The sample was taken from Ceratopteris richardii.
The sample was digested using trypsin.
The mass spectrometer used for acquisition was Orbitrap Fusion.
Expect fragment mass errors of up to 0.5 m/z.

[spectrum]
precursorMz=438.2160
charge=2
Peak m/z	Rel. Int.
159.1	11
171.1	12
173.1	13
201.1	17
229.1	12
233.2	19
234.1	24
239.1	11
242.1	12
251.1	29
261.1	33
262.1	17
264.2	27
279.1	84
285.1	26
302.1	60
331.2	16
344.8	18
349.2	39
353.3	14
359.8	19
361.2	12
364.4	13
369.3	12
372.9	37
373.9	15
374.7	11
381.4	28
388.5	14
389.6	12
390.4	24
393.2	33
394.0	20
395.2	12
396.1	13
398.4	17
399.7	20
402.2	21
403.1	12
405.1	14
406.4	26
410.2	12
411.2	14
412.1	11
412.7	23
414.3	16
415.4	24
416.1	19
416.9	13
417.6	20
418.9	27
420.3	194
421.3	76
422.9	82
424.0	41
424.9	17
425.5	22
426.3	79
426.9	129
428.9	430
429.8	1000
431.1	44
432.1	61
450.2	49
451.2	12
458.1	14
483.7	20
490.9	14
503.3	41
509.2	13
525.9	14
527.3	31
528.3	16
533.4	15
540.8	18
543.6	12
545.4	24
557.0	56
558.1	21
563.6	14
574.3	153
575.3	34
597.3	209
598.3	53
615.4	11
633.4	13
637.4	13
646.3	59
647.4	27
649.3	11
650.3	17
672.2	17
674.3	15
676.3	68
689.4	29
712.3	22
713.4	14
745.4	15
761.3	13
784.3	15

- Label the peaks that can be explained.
  261.1 = y2 | 503.3 = y4 | 574.3 = y5 | 689.4 = y6 | 302.1 = b2 | 597.3 = b5-H2O | 712.3 = b6-NH3 | 428.9 = p-H2O++ | 575.3 = y5 isotope | 598.3 = b5-H2O isotope

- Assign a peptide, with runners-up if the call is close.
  {"WDAIENK": "95%"}